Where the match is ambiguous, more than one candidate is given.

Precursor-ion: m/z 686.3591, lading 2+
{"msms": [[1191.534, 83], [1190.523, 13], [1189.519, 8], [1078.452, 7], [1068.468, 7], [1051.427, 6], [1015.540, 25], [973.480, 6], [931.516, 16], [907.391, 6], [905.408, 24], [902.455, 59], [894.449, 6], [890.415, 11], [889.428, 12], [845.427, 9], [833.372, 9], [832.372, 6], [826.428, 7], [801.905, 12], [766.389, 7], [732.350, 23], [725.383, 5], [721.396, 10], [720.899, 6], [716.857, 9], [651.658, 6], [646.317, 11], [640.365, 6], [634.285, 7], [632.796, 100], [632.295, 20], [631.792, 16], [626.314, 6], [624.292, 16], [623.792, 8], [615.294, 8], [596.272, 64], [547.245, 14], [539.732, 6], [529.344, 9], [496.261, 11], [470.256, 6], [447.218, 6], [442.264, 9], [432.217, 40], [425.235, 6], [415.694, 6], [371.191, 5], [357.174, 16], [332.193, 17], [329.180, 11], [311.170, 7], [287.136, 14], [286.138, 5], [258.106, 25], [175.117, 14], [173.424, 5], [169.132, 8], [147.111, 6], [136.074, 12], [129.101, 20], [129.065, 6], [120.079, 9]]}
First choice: AGEVLGLVGEN(deam)GAGK - 0.90
Modified residues: deamidation on N11
Molecular formula: C58H98N16O22
Theoretical neutral mass: 1370.7042 Da
Precursor error: -0.4 ppm
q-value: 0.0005
From protein: Sugar ABC transporter ATP-binding protein (WMQ36_17745, A0ABV1D8V5)
Position in protein: 33-47
Taxon: Enterocloster hominis
What each peak is:
902.455	y10
1015.540	y11
258.106	b3
732.350	y8
129.101	y1-H2O
332.193	y4
357.174	b4
329.180	a4
845.427	y9
442.264	a5
129.065	b2
147.111	y1
447.218	y5
470.256	b5
640.365	b7
286.138	int GEV

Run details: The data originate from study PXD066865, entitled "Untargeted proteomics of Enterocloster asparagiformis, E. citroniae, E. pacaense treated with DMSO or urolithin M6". Study of urolithin metabolism by gut Enterocloster species. Cultures of E. asparagiformis, E. citroniae and E. pacaense were treated with urolithin M6 or DMSO vehicle, and untargeted proteomics was used to find proteins induced by the urolithin, leading to a 10-hydroxy urolithin dehydroxylase operon (uxd). Anaerobic cultures treated 4 h with 50 µM urolithin M6 or DMSO; cells pelleted, PBS-washed, sonicated in Tris/NaCl lysis buffer with protease inhibitors; soluble proteins analysed by untargeted LC-MS/MS on an Orbitrap Fusion. Sample conditions: material: cell lysate; treatment: vehicle (DMSO); time: 4 h. Proteolysis was carried out with trypsin. Which instrument? Orbitrap Fusion.